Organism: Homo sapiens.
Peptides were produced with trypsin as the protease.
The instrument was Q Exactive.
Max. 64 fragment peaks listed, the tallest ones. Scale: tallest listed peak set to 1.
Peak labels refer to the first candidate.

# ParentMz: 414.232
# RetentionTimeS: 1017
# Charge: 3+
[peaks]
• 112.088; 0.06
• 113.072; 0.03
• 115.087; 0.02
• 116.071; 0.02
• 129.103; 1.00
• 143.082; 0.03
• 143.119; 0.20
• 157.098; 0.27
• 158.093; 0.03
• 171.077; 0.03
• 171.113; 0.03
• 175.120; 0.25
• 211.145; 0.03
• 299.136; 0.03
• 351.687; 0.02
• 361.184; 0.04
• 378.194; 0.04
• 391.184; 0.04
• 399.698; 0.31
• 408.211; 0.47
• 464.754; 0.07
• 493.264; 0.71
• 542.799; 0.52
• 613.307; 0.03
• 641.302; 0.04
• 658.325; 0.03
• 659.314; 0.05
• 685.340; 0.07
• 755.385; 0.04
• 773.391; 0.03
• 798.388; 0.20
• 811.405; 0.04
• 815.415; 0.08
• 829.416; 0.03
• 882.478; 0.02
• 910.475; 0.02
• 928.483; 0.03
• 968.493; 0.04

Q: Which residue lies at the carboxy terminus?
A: R, arginine.

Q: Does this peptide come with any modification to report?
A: Yes, it has oxidation on P6.

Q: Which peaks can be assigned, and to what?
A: 175.120 y(1), 361.184 y(3), 351.687 y(6)++, 815.415 y(7), 408.211 y(7)++, 464.754 y(8)++, 493.264 y(9)++, 542.799 y(10)++, 157.098 b(2), 158.093 y(1)-NH3, 685.340 y(6)-NH3, 798.388 y(7)-NH3, 399.698 y(7)-NH3++, 968.493 y(9)-NH3, 129.103 a(2), 143.082 internal P[Oxidation]G-CO, 143.119 internal GL-CO, 171.077 internal P[Oxidation]G, 171.113 internal GL, 299.136 internal P[Oxidation]GQ, 641.302 internal P[Oxidation]GQRGE, 112.088 imm. R-NH3

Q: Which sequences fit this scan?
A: GVVGLP[Oxidation]GQRGER - very likely, 90%